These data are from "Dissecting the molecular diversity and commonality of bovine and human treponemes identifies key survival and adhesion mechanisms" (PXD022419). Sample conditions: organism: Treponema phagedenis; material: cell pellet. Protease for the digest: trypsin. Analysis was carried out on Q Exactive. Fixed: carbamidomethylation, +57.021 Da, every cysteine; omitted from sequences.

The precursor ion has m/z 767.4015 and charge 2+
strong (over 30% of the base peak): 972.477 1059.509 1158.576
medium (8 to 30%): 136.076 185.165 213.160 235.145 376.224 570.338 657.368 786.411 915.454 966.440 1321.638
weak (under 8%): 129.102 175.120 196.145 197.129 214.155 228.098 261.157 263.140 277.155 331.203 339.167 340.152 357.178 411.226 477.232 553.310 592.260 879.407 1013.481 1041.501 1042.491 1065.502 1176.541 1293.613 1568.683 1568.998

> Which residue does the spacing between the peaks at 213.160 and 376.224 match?
Difference 163.064, in line with tyrosine (Y) (residue mass 163.063).

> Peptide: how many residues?
A total of 14 residues.

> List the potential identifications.
1. VLYVSGEESPGQIR | 0.99

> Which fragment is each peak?
136.076 (imm. Y), 175.120 (y_1), 185.165 (a_2), 213.160 (b_2), 235.145 (int YV-CO), 263.140 (int YV), 277.155 (int LY), 376.224 (b_3), 553.310 (y_5-NH3), 570.338 (y_5), 657.368 (y_6), 786.411 (y_7), 915.454 (y_8), 972.477 (y_9), 1041.501 (y_10-H2O), 1042.491 (y_10-NH3), 1059.509 (y_10), 1158.576 (y_11), 1321.638 (y_12)
Another precursor seems to contribute: QIDIVSTSVDSENK, 2+, precursor 767.89. Ions: 261.157 (y_2), 357.178 (b_3), 477.232 (y_4), 592.260 (y_5), 879.407 (y_8), 966.440 (y_9), 1065.502 (y_10), 1293.613 (y_12)